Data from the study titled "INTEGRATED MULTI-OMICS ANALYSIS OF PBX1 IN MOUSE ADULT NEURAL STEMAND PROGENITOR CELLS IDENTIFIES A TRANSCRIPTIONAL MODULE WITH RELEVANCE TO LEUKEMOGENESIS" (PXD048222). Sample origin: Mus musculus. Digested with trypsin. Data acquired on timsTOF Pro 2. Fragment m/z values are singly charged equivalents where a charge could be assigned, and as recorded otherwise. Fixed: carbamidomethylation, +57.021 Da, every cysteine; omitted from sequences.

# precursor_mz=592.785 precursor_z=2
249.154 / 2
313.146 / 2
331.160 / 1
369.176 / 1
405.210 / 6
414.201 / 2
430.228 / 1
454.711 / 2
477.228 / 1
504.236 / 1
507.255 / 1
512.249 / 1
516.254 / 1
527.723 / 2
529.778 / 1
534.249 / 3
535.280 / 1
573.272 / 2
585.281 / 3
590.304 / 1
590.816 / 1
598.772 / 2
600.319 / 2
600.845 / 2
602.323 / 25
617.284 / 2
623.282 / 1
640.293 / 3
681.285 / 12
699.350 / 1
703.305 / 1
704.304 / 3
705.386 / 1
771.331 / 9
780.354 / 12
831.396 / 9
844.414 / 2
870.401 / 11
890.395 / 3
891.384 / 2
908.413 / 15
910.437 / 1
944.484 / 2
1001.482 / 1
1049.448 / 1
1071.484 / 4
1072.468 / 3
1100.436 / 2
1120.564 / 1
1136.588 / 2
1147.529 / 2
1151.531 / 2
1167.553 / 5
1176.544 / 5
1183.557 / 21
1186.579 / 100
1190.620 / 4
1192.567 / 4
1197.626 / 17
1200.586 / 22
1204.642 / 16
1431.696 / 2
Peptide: LYQVM(ox)ETER (very strong)
Modifications: oxidation on M5; Monoisotopic mass: 1183.5543 Da; Protein: Serine/threonine-protein kinase SIK3 (Sik3, Q6P4S6); Location: 128-136; Neutral mass: 1183.555 Da; Residues whose order the peaks leave open: T7-R9
Explained peaks:
  534.25 y4
  681.29 y5
  908.41 y7
  454.71 y7(2+)
  1071.48 y8
  405.21 b3
  780.35 b6
  617.28 y5-CH4SO
  844.41 y7-CH4SO
  890.40 y7-H2O
  891.38 y7-NH3
  527.72 y8-NH3(2+)